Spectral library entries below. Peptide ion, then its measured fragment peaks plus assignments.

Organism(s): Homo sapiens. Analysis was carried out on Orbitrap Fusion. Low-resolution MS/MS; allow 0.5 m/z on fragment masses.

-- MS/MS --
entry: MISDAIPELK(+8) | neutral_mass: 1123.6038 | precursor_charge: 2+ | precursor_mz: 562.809
m/z|相対強度|帰属
110.1|3|
120.1|8|
136.0|5|
137.1|7|y1-18
143.1|3|
155.1|6|y1
172.1|36|
173.1|5|
175.1|3|
185.1|3|
187.1|6|
199.1|4|
201.2|6|
203.1|4|
217.1|100|a2
218.2|11|
227.1|15|b2-18
233.1|4|
245.1|10|b2
252.1|3|
258.1|3|
261.1|4|
268.2|21|y2
274.1|16|
275.0|3|
340.2|15|y6(2+)
341.2|5|
358.2|3|
359.1|3|
387.2|7|
397.2|3|y3
493.5|6|
494.3|75|y4
495.3|15|y4 13C
607.4|5|y5
678.4|7|y6
750.3|3|
793.5|4|y7
880.4|24|y8
881.4|13|y8 13C
Confidence: 99%

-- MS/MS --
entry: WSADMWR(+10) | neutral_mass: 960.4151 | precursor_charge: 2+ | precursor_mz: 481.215
m/z|相対強度|帰属
104.1|36|Imm-M
110.1|36|
120.1|42|
129.2|16|
130.1|51|
132.0|26|
136.1|37|
137.1|38|
155.1|27|
157.1|53|
159.1|100|
160.0|15|
170.0|36|
175.1|27|
185.0|68|y1
186.0|15|
199.1|32|
227.1|25|
228.1|19|
229.1|23|
244.0|18|
249.1|20|
257.1|15|
258.1|23|
274.1|15|b2
302.2|29|
342.9|26|
371.2|18|y2
458.3|26|
502.2|45|y3
505.2|16|
566.2|19|
587.4|24|
617.2|22|y4
645.4|15|
684.3|28|
685.3|15|
688.2|32|y5
775.3|52|y6
776.3|16|y6 13C
Confidence: 99%

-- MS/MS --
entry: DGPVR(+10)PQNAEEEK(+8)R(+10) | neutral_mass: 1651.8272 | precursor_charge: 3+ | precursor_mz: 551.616
m/z|相対強度|帰属
137.1|26|
145.0|31|a2
169.1|23|
173.0|25|b2
185.1|64|y1
226.1|22|y3(2+)
280.8|29|
294.6|24|
321.2|77|y2
351.6|32|
420.3|23|
437.8|21|b8(2+)
450.3|33|y3
488.7|48|
494.2|74|y12(3+)
513.4|26|y13(3+)
561.3|27|y4-18
579.3|84|y4
633.6|22|
634.4|33|
642.8|58|y10(2+)
683.6|35|
684.3|21|
690.2|26|y5-18
691.5|27|
692.5|100|y11(2+)
702.3|20|
708.3|95|y5
709.3|23|y5 13C
732.2|36|
740.7|88|y12(2+)
741.5|72|
760.4|32|b7
769.5|22|y13(2+)
774.4|28|
779.4|46|y6
780.3|22|y6 13C
875.3|24|
893.4|35|y7
1118.4|23|y9
Confidence: 99%